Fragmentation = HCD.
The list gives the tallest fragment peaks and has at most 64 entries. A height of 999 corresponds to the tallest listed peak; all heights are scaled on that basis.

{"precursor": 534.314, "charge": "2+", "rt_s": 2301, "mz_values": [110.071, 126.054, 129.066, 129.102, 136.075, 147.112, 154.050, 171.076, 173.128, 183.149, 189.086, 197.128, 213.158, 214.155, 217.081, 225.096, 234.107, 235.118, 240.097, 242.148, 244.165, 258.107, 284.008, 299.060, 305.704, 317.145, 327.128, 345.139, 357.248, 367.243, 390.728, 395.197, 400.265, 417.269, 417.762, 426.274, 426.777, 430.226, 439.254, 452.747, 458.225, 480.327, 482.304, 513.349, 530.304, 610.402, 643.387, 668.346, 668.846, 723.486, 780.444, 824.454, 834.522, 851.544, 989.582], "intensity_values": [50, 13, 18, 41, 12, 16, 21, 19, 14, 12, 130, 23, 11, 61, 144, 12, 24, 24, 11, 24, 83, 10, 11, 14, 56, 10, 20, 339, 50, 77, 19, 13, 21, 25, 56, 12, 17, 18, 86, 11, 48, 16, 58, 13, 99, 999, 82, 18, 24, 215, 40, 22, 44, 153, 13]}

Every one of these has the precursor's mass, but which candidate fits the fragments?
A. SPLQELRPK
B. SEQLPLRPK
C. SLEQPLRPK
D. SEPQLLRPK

B, which is SEQLPLRPK. b and y ions matched to peaks: 5 for A, 13 for B, 8 for C and 8 for D.

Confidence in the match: 99%
Peak identities: 610.402 is y5, 345.139 is b3, 723.486 is y6, 851.544 is y7, 217.081 is b2, 189.086 is a2, 244.165 is y2, 367.243 is PLR internal, 214.155 is QL-CO internal, 417.762 is y7-NH3++, 305.704 is y5++, 458.225 is b4, 834.522 is y7-NH3, 129.102 is y1-H2O, 242.148 is QL internal, 824.454 is b7, 400.265 is y3, 327.128 is b3-H2O, 430.226 is a4, 480.327 is LPLR internal, 147.112 is y1, 513.349 is y4, 426.274 is y7++, 452.747 is b8-NH3++, 240.097 is EQ-H2O internal, 317.145 is a3, 258.107 is EQ internal